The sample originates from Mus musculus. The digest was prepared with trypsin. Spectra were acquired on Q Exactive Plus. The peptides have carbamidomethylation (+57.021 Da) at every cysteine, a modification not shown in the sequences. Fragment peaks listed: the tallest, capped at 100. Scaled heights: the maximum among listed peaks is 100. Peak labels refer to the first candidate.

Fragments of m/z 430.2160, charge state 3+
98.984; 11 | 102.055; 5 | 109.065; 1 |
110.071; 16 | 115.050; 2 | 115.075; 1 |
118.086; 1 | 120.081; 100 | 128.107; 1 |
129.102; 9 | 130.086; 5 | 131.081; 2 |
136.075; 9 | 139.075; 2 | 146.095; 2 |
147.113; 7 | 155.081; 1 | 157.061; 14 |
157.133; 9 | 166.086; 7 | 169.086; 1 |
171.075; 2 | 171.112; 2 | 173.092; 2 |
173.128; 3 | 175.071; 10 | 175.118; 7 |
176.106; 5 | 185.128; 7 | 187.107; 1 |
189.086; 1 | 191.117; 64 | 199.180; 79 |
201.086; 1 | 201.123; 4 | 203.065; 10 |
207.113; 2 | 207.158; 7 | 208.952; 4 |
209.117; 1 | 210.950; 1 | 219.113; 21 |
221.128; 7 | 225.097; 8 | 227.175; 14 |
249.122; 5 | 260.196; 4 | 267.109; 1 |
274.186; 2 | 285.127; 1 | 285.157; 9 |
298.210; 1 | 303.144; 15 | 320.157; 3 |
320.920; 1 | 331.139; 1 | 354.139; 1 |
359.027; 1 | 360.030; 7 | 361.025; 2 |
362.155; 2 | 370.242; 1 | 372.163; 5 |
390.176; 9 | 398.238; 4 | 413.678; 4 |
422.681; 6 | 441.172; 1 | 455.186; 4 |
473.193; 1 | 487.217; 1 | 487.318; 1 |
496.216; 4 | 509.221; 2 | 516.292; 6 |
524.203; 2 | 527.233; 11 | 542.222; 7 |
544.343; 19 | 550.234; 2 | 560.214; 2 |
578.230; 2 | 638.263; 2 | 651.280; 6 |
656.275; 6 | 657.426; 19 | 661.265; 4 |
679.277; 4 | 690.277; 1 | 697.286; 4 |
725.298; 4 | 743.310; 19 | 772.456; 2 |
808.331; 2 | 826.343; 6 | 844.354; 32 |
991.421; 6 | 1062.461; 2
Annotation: 166.09 = y1 | 303.14 = y2 | 390.18 = y3 | 527.23 = y4 | 656.28 = y5 | 743.31 = y6 | 844.35 = y7 | 422.68 = y7^2 | 991.42 = y8 | 496.22 = y8^2 | 1062.46 = y9 | 227.18 = b2 | 298.21 = b3 | 372.16 = y3-18 | 509.22 = y4-18 | 638.26 = y5-18 | 725.30 = y6-18 | 826.34 = y7-18 | 413.68 = y7-18^2 | 199.18 = a2 | 157.13 = int IA-28 | 171.08 = int TS-18 | 185.13 = int IA | 189.09 = int TS | 191.12 = int AF-28 | 219.11 = int AF | 221.13 = int FT-28 | 225.10 = int HS | 249.12 = int FT | 267.11 = int EH | 320.16 = int AFT | 354.14 = int SEH | 362.16 = int HSH | 441.17 = int SEHS | 455.19 = int TSEH | 102.06 = imm(E) | 110.07 = imm(H) | 120.08 = imm(F)
Shortlist:
1. LIAFTSEHSHF | almost certain
Modifications: none
Chemical formula: C60H85N15O17
Precursor mass error: +1.1 ppm
Share of listed intensity explained: 66%
Cleavages seen: 9 of 10
Protein: Glutamate decarboxylase 2 (Gad2, P48320)
Cleavage: one end was not made by the enzyme
Order not shown by the fragments: none